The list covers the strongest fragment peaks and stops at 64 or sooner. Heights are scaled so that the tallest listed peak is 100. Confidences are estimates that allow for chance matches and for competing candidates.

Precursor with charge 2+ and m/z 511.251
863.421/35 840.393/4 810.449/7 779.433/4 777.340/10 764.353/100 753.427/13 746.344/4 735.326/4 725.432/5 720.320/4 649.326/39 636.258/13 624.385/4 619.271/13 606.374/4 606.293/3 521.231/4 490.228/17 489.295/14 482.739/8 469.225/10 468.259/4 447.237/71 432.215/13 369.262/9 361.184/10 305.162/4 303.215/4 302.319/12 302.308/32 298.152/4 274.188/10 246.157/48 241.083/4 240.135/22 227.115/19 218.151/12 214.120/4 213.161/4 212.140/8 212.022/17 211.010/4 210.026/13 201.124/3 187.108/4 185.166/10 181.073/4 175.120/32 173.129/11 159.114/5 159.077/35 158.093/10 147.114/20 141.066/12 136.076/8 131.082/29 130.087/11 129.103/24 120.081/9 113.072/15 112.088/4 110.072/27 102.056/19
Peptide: GTVDC[Carbamidomethyl]WRK
Assignment confidence: 99%
Modifications: carbamidomethylation on C5
Molecular formula: C43H68N14O13S
Monoisotopic mass: 1020.4811 Da
Observed mass: 1020.487 Da
Stretches of unproven order: none
Annotated peaks: 147.114 y1 +K, 303.215 y2 +R, 489.295 y3 +W, 649.326 y4 +C[Carbamidomethyl], 764.353 y5 +D, 863.421 y6 +V, 432.215 y6²⁺, 482.739 y7²⁺ +T, 159.077 b2 +GT, 129.103 y1-H2O, 130.087 y1-NH3, 746.344 y5-H2O, 141.066 b2-H2O, 240.135 b3-H2O, 131.082 a2, 112.088 immonium R-NH3

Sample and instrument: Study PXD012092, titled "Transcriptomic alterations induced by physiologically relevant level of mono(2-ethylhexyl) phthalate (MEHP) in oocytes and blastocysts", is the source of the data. Taxonomy: Bos taurus. The study tests whether a physiologically relevant residual level of MEHP (20 nM) during in vitro maturation of bovine oocytes alters the oocytes and the blastocysts derived from them. The oocytes were matured with or without MEHP for 22 h, and a feasibility proteomic comparison was made on pools of 200 mature oocytes per group (control and MEHP). Recorded for this sample: material: in vitro matured oocytes (pool of 200). Proteolytic enzyme: trypsin. The experiment used Q Exactive as its mass spectrometer.